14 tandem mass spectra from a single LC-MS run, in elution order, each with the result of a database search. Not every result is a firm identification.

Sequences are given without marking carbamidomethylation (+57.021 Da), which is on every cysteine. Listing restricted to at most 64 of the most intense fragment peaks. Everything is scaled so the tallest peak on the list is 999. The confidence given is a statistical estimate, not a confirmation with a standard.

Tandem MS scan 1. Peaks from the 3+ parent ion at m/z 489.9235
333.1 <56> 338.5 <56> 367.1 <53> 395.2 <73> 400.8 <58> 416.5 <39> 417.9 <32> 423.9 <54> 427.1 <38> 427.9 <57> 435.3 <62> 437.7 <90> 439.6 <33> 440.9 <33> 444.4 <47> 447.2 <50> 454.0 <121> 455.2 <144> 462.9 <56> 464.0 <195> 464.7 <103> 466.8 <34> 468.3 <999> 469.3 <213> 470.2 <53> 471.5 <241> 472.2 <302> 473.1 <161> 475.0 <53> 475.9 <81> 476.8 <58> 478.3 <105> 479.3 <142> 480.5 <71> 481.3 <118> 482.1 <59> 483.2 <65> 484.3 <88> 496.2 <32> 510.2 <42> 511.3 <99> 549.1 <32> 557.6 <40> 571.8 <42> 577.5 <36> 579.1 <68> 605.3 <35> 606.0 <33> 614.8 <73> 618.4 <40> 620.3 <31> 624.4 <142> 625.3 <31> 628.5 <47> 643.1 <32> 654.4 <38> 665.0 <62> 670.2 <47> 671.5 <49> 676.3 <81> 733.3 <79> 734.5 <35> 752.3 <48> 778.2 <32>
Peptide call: VTAPQPAANGDLASR
Confidence: 0.90
Runners-up: nothing close
Interpreted peaks:
b5-H2O: 479.3
y9²⁺: 437.7
precursor-H2O³⁺: 484.3
y6: 618.4

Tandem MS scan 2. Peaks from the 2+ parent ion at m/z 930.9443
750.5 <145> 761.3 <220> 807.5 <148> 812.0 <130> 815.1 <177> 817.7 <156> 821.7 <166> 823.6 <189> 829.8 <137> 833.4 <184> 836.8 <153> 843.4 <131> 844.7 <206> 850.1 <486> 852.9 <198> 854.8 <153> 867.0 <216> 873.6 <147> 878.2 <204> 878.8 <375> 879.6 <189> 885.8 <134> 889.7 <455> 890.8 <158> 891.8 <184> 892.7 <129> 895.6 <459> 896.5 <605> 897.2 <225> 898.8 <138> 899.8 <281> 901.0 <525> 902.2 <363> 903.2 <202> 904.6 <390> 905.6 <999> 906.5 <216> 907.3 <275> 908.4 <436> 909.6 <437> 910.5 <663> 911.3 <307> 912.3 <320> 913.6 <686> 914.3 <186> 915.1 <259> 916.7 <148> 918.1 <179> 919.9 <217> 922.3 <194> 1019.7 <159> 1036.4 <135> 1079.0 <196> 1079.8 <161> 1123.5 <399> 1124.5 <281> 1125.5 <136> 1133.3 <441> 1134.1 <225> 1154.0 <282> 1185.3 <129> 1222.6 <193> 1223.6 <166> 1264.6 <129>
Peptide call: TMENYVSQFSEIKER
Confidence: 0.90
Runners-up: nothing close
Interpreted peaks:
y7: 908.4
y9: 1123.5
y9+i: 1124.5
y6: 761.3
y10: 1222.6
y10+i: 1223.6
y8: 1036.4

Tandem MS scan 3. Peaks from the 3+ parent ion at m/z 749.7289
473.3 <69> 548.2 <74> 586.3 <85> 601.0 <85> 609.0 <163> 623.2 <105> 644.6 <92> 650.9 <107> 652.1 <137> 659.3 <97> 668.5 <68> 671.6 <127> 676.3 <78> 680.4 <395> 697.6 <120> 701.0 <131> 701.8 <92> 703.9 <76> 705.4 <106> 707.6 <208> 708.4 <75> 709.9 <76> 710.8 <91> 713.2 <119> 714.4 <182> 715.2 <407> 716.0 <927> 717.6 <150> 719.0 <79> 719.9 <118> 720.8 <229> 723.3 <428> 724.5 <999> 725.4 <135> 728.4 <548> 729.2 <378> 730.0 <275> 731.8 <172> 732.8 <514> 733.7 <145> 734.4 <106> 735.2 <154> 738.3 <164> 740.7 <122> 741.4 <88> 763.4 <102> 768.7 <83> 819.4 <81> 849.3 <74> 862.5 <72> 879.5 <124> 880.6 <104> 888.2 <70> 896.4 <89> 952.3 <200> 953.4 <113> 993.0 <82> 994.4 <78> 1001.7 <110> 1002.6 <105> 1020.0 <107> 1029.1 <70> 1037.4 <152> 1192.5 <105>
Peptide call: LNRLNSVVGEYANACLQVAR
Confidence: 0.99
Runners-up: nothing close
Interpreted peaks:
b13²⁺: 716.0
y6-H2O: 728.4
b6-H2O: 680.4
b17²⁺: 952.3
b19²⁺: 1037.4
b18²⁺ or y18-H2O²⁺: 1001.7
b11²⁺: 623.2
b8: 896.4
y5: 586.3
y15²⁺: 819.4
y12²⁺: 676.3
b16²⁺: 888.2
y4: 473.3

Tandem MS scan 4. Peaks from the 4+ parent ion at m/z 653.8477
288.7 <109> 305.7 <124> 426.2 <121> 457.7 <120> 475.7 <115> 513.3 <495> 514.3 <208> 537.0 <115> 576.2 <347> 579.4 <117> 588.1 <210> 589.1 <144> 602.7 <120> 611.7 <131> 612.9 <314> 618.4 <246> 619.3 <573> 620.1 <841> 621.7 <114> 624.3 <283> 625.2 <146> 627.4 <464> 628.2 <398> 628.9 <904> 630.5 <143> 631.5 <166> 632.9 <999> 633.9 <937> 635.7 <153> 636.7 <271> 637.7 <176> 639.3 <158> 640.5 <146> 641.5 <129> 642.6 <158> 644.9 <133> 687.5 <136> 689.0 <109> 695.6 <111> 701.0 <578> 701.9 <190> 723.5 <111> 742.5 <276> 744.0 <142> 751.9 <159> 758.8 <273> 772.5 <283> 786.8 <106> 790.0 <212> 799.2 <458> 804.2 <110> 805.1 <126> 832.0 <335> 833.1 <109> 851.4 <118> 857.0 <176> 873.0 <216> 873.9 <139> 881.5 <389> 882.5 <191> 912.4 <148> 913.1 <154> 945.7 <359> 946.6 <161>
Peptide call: RSGLVPIQVCEMLSKPSIFHDAK
Confidence: 0.99
Runners-up: nothing close
Interpreted peaks:
b11²⁺: 620.1
y18³⁺: 701.0
b5: 513.3
b21³⁺: 799.2
y15²⁺: 881.5
y16²⁺: 945.7
y14²⁺: 832.0
b13²⁺: 742.5
b5+i: 514.3
y13²⁺: 751.9
y12²⁺: 687.5
b6²⁺: 305.7
b8²⁺: 426.2
b8: 851.4
b7: 723.5

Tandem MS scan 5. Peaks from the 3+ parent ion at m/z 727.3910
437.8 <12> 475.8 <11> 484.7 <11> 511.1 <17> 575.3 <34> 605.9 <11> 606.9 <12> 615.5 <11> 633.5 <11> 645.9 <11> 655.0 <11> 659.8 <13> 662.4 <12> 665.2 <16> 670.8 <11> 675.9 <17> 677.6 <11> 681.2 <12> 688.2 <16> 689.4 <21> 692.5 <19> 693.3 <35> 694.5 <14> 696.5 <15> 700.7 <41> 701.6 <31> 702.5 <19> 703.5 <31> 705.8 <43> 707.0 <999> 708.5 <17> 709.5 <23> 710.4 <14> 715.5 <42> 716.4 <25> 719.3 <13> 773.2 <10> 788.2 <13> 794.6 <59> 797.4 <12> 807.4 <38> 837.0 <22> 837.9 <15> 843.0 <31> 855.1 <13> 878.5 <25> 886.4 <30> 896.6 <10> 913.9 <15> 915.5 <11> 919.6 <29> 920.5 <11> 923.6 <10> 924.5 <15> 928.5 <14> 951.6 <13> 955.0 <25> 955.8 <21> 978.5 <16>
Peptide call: IRDQLQTISSSYQTLLDAK
Confidence: 0.90
Runners-up: nothing close
Interpreted peaks: no ion series assigned

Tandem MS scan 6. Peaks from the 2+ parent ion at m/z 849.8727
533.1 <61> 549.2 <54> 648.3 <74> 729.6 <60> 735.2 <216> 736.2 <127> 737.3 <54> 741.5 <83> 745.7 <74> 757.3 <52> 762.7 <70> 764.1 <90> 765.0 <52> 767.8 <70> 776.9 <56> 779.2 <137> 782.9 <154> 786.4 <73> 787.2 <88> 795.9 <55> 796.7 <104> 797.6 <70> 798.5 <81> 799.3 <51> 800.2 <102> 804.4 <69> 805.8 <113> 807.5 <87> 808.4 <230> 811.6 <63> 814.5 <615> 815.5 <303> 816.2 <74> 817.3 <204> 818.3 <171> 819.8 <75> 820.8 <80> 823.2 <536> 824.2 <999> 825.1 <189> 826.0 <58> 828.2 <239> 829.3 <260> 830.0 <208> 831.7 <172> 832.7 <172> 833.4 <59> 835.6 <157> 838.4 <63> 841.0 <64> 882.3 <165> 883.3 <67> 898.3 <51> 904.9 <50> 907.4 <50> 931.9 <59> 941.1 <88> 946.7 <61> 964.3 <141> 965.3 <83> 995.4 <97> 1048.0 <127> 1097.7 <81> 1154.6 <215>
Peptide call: DADECLLFGEEICK
Confidence: 0.90
Runners-up: nothing close
Interpreted peaks:
y6: 735.2
b7: 817.3
y7: 882.3
b8: 964.3
y6+i: 736.2
y8: 995.4
b8+i: 965.3
y7+i: 883.3
y4: 549.2

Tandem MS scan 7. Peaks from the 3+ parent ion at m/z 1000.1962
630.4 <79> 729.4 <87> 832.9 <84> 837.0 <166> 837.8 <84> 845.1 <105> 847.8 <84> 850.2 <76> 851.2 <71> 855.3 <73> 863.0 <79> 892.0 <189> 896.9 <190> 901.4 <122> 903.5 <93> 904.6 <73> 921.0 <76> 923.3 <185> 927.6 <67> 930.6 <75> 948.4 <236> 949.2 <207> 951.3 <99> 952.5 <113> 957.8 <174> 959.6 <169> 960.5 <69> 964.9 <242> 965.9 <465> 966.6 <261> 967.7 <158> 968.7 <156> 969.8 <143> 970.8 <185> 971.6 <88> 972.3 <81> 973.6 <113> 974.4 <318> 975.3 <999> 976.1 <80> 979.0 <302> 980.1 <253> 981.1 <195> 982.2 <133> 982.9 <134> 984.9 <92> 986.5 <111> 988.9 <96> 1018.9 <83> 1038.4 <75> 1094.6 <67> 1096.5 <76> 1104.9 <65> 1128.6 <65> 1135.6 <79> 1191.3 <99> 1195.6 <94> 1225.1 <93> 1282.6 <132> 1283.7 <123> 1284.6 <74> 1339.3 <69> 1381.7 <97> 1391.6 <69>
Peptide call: SRTQLISDGGIFDQVVSTGGGGHVQLLTR
Confidence: 0.90
Runners-up: nothing close
Interpreted peaks:
y8: 923.3
y13: 1282.6
y13+i: 1283.7
b8: 901.4
y14: 1381.7
y12: 1195.6
y6: 729.4
b23²⁺: 1135.6
y5: 630.4
b21²⁺: 1038.4
y11: 1094.6
b11: 1128.6

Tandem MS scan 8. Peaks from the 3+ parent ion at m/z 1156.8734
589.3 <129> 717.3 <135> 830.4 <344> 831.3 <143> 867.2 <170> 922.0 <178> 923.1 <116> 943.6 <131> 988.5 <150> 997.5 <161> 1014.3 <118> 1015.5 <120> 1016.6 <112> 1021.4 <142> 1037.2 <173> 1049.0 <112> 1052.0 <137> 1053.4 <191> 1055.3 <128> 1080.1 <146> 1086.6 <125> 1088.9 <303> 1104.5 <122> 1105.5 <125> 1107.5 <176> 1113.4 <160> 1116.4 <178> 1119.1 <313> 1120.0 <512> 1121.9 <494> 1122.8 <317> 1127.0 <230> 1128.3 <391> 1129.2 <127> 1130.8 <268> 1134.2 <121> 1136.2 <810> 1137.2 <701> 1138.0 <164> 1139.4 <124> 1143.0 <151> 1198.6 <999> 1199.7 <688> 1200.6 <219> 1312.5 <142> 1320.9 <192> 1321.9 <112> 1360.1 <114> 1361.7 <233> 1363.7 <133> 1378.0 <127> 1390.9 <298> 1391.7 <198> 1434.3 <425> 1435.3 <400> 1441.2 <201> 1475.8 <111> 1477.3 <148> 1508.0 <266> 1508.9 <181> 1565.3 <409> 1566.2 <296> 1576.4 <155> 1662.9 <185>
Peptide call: NPENFSGCDFAQQIQKENYPSAILQAQAGDK
Confidence: 0.90
Runners-up: nothing close
Interpreted peaks:
y12: 1198.6
b19²⁺: 1136.2
y12+i: 1199.7
y26²⁺: 1434.3
y8: 830.4
y30³⁺: 1119.1
y25²⁺: 1390.9
y27²⁺: 1508.0
y13: 1361.7
b19-H2O²⁺: 1127.0
y16²⁺: 867.2
b17²⁺ or y10-NH3: 997.5
b17-H2O²⁺: 988.5
y8+i: 831.3
b9: 1021.4
y19²⁺: 1052.0
y7: 717.3
y9: 943.6
y6: 589.3
y10: 1014.3
y14: 1475.8

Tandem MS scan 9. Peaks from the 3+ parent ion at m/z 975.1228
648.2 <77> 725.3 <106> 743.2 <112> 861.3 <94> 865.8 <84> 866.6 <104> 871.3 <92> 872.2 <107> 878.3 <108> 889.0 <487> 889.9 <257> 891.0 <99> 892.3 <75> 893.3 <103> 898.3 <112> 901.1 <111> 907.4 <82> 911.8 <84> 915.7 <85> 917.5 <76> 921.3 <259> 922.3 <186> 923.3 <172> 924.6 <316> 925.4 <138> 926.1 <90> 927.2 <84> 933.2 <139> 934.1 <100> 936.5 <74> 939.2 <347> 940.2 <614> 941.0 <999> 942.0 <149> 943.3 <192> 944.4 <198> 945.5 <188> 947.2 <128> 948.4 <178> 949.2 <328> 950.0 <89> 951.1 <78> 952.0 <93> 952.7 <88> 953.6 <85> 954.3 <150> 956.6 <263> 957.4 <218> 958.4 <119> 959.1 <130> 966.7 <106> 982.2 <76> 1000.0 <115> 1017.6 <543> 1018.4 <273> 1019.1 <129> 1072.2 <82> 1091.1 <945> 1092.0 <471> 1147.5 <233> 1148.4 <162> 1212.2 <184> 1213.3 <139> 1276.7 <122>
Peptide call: EELEELFADAPSLGAEAGDTDMSIEKR
Confidence: 0.90
Runners-up: nothing close
Interpreted peaks:
y21²⁺: 1091.1
y20²⁺: 1017.6
y17²⁺: 889.0
y18²⁺: 924.6
b10 or y22²⁺: 1147.5
y23²⁺: 1212.2
y24²⁺: 1276.7
y7: 878.3
b18²⁺ or y18-H2O²⁺: 915.7
y19²⁺: 982.2

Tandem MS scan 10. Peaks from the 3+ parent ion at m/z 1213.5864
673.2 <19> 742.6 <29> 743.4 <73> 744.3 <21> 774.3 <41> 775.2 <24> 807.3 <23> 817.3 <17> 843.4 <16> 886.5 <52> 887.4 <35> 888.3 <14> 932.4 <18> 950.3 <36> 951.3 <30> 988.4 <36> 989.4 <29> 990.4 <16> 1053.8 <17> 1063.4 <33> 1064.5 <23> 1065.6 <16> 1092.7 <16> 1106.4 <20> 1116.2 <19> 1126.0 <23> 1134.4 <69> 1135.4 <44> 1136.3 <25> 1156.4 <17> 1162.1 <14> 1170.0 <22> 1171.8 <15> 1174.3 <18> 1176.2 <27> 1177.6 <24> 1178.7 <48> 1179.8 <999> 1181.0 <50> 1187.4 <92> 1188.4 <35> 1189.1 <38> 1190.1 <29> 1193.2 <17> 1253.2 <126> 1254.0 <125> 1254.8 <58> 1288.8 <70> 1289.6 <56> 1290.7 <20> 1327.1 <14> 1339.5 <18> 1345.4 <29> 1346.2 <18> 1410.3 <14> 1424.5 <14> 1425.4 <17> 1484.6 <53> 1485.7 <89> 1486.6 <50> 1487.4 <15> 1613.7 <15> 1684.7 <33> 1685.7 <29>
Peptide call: VVWSDSFEIAAPSDSYLSAEPGQDVTLTCQLPR
Confidence: 0.90
Runners-up: nothing close
Interpreted peaks:
y23²⁺: 1253.2
b11-H2O: 1187.4
y24²⁺: 1288.8
b10: 1134.4
y13: 1484.6
y16²⁺: 886.5
b10+i: 1135.4
y6: 774.3
y8: 988.4
b8: 950.3
b11-H2O+i: 1188.4
y15: 1684.7
b9: 1063.4
y8+i: 989.4
y15+i: 1685.7
y6+i: 775.2
b9+i: 1064.5
y14²⁺: 807.3

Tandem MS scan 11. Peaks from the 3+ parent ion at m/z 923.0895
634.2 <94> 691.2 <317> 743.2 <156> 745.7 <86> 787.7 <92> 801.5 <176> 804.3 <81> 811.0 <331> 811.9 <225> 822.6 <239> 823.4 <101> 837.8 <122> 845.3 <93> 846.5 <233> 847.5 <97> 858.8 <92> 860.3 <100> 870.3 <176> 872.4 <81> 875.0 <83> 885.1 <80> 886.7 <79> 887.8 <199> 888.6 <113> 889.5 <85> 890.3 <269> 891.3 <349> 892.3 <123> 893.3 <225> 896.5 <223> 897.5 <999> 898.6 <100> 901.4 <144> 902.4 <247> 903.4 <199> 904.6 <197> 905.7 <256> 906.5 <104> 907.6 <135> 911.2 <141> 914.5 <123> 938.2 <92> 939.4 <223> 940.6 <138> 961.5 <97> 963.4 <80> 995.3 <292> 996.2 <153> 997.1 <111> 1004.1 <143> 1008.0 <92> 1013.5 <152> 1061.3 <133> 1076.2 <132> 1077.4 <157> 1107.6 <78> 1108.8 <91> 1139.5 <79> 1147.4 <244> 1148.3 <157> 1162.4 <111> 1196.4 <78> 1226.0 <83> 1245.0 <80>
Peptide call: EELEELFADAPSLGAEAGDTDMSIEK
Confidence: 0.90
Runners-up: nothing close
Interpreted peaks:
y16²⁺: 811.0
y9: 995.3
b7: 890.3
b10: 1147.4
y17²⁺: 846.5
y19²⁺: 939.4
b10+i: 1148.3
b6: 743.2
y9+i: 996.2
b9: 1076.2
b8: 961.5
y8: 938.2
b17²⁺: 886.7

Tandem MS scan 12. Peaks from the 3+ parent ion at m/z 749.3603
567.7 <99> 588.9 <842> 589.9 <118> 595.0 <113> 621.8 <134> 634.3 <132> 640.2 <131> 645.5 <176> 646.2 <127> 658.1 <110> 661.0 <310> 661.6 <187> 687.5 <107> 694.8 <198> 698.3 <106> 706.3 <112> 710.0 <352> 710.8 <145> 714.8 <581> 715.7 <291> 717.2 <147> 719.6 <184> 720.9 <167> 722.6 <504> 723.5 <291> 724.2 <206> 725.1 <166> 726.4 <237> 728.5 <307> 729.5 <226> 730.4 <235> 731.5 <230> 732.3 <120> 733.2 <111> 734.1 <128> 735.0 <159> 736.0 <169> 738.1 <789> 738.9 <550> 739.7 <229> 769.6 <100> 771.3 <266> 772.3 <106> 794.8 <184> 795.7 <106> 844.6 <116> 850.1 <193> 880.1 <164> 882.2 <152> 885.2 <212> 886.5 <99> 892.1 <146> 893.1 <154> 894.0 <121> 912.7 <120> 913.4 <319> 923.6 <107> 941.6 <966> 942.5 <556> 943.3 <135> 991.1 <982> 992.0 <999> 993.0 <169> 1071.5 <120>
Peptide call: DMNSEKQMDPLNRPKTEGR
Confidence: 0.65
Runners-up: YTVGGSETFDSLTDLVEHFK as its M+1 isotope [0.10]; another sequence or form [0.25]
Interpreted peaks, taking the likeliest candidate:
b10²⁺: 588.9
b11²⁺: 645.5
b15²⁺: 893.1
y6: 687.5

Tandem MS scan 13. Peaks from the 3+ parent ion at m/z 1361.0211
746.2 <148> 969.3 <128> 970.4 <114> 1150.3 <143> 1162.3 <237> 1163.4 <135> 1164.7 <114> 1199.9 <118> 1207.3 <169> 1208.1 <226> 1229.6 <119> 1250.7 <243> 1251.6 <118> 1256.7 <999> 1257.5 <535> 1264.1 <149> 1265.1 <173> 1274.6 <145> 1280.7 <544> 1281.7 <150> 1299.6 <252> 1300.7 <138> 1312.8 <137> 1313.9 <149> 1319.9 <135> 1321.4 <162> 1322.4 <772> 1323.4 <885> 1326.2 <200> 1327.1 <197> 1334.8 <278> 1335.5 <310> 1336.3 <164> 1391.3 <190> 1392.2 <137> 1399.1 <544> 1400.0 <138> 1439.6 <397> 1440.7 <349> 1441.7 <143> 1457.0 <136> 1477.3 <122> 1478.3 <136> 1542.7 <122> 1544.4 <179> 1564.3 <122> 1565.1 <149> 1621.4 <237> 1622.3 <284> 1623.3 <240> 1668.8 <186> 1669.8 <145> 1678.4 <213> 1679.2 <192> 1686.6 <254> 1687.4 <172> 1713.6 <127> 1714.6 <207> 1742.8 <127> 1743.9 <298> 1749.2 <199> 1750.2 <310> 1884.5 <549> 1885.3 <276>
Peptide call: DKAPGQLECETAIAALNSCLRDLDQASLAAVSQQLAPR
Confidence: 0.90
Runners-up: nothing close
Interpreted peaks:
y35³⁺: 1256.7
y14: 1439.6
y14+i: 1440.7
y30²⁺: 1622.3
y25²⁺: 1334.8
y31²⁺: 1686.6
y24²⁺: 1299.6
b33²⁺: 1749.2
y26²⁺: 1391.3
b16: 1668.8
y22²⁺: 1207.3
b23²⁺ or y23²⁺: 1264.1
b16+i: 1669.8
y21²⁺ or b21²⁺: 1150.3
b24-H2O²⁺: 1312.8
y32²⁺: 1742.8
y28²⁺: 1477.3
b11: 1229.6

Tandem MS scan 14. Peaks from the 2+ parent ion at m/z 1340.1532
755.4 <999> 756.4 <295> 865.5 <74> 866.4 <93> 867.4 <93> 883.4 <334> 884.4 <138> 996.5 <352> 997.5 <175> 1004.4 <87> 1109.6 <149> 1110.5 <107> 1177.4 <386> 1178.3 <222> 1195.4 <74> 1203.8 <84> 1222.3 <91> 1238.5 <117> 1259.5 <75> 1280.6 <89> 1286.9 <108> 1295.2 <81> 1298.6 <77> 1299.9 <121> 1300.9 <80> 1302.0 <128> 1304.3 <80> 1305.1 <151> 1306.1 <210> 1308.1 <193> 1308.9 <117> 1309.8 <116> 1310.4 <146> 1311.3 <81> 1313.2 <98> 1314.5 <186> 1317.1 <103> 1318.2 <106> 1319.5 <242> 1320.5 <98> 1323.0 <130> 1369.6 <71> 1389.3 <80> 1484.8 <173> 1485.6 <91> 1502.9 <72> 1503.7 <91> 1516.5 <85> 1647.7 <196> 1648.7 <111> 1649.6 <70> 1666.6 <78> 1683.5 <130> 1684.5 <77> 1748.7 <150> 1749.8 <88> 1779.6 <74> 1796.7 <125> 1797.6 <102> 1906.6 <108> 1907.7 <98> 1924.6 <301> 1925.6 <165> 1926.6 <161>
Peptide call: MSEQLNDLTYDMEILQPLLEQR
Confidence: 0.90
Runners-up: nothing close
Interpreted peaks:
y6: 755.4
b10-H2O: 1177.4
y8: 996.5
y7: 883.4
b16: 1924.6
y6+i: 756.4
b10-H2O+i: 1178.3
y13: 1647.7
y8+i: 997.5
y12: 1484.8
b16+i: 1925.6
y14: 1748.7
y9: 1109.6
b11: 1310.4
y7+i: 884.4
b14: 1683.5
b15: 1796.7
y10: 1238.5
y13+i: 1648.7
y9+i: 1110.5
b15+i: 1797.6
y7-NH3: 866.4
y12+i: 1485.6
y14+i: 1749.8
a9: 1004.4
b11+i: 1311.3
b14-NH3: 1666.6
b14+i: 1684.5
y7-H2O: 865.5
b10: 1195.4
b15-NH3: 1779.6
y11: 1369.6

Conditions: The peptides come from proteins digested with trypsin. Frag. method: CID. Low-resolution MS/MS; allow 0.5 m/z on fragment masses.